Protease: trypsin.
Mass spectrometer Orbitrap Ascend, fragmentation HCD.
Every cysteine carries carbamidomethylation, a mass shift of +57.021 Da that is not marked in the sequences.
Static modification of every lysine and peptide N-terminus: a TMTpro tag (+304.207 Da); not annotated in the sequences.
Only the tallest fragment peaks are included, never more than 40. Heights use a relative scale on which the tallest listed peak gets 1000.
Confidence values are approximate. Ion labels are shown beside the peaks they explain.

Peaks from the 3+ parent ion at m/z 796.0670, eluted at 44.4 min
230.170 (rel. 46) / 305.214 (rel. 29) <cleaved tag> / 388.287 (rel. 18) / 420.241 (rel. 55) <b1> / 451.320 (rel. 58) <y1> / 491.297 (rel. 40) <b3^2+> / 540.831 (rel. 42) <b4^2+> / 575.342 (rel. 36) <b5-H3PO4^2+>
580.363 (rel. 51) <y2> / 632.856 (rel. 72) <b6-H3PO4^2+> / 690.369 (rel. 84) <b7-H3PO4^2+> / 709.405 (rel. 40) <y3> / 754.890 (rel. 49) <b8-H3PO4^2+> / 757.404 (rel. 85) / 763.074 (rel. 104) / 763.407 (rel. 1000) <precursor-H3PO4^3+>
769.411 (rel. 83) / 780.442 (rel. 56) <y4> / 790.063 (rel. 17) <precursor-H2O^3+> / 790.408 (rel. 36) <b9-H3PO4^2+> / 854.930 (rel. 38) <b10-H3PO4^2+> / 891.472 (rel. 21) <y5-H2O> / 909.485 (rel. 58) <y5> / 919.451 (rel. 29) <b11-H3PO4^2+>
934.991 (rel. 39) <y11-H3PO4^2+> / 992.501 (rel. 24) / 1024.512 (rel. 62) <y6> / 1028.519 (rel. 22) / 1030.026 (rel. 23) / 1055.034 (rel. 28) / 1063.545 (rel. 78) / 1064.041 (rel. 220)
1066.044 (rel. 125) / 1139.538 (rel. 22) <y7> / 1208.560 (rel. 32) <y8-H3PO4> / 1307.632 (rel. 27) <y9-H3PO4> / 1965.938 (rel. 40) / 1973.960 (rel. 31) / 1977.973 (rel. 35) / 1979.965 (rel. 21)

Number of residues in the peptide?
Peptide length = 12 residues.

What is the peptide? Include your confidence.
DKEVS[Phospho]DDEAEEK
Estimated probability: 99%
Alternative assignments: -

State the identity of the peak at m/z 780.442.
Ion: y4. m/z: 780.442. Corresponds to the last 4 residues (AEEK), charge 1+.

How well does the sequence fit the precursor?
Taking 796.0663 as the calculated m/z, the error equals +0.9 ppm.